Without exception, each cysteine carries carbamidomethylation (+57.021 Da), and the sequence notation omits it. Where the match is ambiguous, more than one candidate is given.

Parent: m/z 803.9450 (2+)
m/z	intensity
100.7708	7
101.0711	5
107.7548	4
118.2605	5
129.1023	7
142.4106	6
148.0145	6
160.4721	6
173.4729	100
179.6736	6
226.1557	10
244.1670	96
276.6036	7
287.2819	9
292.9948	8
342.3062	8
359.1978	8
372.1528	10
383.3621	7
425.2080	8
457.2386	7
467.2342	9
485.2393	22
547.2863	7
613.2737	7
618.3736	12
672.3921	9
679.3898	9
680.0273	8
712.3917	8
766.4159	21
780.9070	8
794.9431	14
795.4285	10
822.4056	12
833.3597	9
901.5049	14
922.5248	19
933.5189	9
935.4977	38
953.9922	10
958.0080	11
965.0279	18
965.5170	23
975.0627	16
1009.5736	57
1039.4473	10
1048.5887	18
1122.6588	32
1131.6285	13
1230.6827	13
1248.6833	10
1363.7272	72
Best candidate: GAQDLISHLLTVDPK (firm)
Modified residues: none; Elemental formula: C71H119N19O23; Share of listed intensity explained: 60%; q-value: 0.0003; Protein: CAMK/CAMK1 protein kinase Srk1 (srk1, B6JXF7); Taxon: Schizosaccharomyces japonicus
Fragment matches: y2 (244.1670) | b13 (1363.7272) | y9 (1009.5736) | b9 (935.4977) | y10 (1122.6588) | b5 (485.2393) | y14-H2O++ (766.4159) | y8 (922.5248) | b10 (1048.5887) | prec-H2O++ (794.9431) | b12-H2O (1230.6827) | b11-H2O (1131.6285) | y11++ (618.3736) | b8 (822.4056) | y2-H2O (226.1557) | b4 (372.1528) | b12 (1248.6833) | prec-NH3++ (795.4285) | y6 (672.3921) | b5-H2O (467.2342) | y3 (359.1978) | a5 (457.2386) | y1-H2O (129.1023) | a2 (101.0711)

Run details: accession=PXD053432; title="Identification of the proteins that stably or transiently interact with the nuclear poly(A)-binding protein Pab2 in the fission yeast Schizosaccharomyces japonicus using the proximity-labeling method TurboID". The analysed material came from Schizosaccharomyces japonicus. Sample conditions: material: vegetative cells; genotype: Pab2-TurboID fusion; treatment: bait: Pab2-TurboID proximity labeling; extract: streptavidin enrichment of biotinylated proteins. The peptides come from proteins digested with trypsin. Measured on Orbitrap Fusion (HCD).